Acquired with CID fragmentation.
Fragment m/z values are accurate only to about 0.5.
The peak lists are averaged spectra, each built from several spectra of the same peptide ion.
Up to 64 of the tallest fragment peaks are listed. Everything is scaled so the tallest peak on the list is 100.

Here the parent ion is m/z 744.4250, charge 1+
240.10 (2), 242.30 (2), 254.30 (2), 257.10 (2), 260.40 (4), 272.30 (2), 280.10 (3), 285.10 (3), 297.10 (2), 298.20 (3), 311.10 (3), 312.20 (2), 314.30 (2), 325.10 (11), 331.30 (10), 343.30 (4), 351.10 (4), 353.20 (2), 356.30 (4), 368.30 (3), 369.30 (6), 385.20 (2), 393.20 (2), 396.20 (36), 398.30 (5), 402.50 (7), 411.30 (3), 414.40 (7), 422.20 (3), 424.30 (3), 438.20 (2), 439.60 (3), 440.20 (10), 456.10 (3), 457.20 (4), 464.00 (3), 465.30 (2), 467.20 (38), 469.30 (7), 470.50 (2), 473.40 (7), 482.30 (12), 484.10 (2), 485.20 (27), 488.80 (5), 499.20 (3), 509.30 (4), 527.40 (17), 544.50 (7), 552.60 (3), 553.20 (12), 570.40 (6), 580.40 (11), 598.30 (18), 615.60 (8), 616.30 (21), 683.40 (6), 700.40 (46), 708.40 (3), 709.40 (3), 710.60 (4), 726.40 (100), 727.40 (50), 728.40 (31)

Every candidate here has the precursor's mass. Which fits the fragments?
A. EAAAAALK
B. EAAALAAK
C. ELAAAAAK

Final answer: A, EAAAAALK. Matched ions (b and y): 11 for A, 9 for B and 6 for C.

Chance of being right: 99%
Matched peaks: 331.30: y3; 485.20: b6; 598.30: b7; 527.40: y6-NH3; 325.10: b4-H2O; 396.20: b5-H2O; 467.20: b6-H2O; 580.40: b7-H2O; 726.40: precursor-H2O